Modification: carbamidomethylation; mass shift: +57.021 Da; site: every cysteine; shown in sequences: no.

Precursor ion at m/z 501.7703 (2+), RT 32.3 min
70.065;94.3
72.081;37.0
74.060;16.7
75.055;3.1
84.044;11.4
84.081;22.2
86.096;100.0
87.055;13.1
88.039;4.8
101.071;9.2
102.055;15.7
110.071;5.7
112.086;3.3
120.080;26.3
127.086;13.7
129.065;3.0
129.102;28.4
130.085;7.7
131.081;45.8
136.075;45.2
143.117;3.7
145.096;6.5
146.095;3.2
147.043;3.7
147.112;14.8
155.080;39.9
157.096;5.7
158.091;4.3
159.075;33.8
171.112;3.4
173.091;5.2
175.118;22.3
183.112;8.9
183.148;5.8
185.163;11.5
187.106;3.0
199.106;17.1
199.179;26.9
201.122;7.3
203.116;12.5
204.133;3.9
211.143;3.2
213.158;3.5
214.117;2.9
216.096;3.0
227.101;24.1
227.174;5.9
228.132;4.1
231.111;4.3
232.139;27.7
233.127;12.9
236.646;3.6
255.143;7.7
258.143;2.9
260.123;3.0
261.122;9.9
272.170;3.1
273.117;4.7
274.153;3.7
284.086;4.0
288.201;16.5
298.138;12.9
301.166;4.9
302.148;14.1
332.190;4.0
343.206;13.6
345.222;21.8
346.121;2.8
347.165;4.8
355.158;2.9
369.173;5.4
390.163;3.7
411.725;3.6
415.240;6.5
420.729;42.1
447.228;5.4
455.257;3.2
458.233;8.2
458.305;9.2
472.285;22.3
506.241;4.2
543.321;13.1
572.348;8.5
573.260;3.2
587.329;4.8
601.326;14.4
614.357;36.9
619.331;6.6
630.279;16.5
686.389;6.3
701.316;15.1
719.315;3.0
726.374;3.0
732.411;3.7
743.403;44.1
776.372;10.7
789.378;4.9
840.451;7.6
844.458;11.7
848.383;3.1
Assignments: 74.06 Imm-T; 86.10 Imm-L/I; 87.06 Imm-N; 112.09 Imm-R-NH3; 131.08 a2; 158.09 y1-NH3; 159.08 b2; 175.12 y1; 232.14 y2; 260.12 b3; 273.12 TGN internal; 345.22 y3; 455.26 NNIL internal; 458.31 y4; 572.35 y5; 686.39 y6; 844.46 y8
Sequence: SATGNNILGR [99%]
Elemental formula: C40H71N15O15; Theoretical neutral mass: 1001.5254 Da; Precursor mass error: +0.6 ppm; Intensity explained: 26%; Bonds covered: 8 of 9

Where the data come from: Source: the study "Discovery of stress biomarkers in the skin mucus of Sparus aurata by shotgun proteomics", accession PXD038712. Sampled organism(s): Sparus aurata. The sample: material: skin mucus; treatment: repeated net-handling. Peptides were produced with trypsin as the protease. Tandem mass spectra were obtained on Q Exactive.